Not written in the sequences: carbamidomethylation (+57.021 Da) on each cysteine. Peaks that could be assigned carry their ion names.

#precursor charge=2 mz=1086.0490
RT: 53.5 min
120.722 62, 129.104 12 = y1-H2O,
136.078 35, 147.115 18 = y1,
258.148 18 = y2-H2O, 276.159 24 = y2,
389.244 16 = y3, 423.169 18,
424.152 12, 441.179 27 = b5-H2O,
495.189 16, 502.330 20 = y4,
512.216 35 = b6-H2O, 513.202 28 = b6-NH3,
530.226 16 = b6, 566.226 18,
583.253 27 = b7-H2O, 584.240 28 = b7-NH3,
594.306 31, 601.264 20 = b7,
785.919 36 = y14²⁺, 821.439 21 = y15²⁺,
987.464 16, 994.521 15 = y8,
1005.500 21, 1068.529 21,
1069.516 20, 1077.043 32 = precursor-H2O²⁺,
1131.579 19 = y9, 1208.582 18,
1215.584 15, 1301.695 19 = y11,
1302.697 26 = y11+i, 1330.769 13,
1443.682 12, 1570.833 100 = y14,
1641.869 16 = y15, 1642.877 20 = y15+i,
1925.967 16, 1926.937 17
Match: ENGSAAAPTAGLHFTEDLLEK (probable)
Molecular formula: C94H147N25O34 | Mass error: +13.5 ppm | Matched intensity: 62% | Cleavages seen: 9 of 20 | Protein: S-adenosylmethionine:tRNA ribosyltransferase-isomerase (queA, A0AAW9K4V4) | Protein positions: 172-192 | Organism: Carnobacterium maltaromaticum | Neutral mass: 2170.083 Da

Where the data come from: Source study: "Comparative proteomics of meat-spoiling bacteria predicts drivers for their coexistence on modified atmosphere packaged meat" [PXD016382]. Sample details: material: bacterial cells; medium: meat simulation medium; time: exponential growth phase. Proteins were subjected to digestion with trypsin. Measured on Q Exactive HF-X (HCD).